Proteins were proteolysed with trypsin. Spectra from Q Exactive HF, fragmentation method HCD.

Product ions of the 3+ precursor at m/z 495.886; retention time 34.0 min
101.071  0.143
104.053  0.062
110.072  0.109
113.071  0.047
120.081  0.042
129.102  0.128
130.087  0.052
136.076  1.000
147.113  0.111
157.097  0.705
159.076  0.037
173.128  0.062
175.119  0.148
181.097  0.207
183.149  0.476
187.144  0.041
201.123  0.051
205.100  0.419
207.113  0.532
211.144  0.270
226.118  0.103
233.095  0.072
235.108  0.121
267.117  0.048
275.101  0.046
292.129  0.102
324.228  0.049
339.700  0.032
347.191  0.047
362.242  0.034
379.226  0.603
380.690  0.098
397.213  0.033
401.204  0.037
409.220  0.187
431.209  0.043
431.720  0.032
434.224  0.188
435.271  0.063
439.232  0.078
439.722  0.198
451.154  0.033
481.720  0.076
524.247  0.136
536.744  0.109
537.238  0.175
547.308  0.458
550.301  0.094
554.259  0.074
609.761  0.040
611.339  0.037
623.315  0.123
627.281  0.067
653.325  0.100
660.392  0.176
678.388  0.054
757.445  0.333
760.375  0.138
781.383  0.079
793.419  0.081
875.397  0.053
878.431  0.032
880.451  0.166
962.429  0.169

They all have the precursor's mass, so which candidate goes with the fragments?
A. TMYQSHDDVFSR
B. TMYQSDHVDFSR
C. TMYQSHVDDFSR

TMYQSDHVDFSR, listed as B. Count of matched b and y ions: 8 for A, 11 for B and 8 for C.

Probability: 99%
Fragment ions: immonium Y = 136.076 | a2 = 205.100 | y3 = 409.220 | y9-17^2+ = 537.238 | y8 = 962.429 | y1 = 175.119 | immonium Q = 101.071 | y6 = 760.375 | y4 = 524.247 | y5 = 623.315 | y9-18^2+ = 536.744 | immonium H = 110.072 | y6^2+ = 380.690 | y8^2+ = 481.720 | b2 = 233.095 | y10^2+ = 627.281 | immonium M = 104.053 | y7 = 875.397 | immonium F = 120.081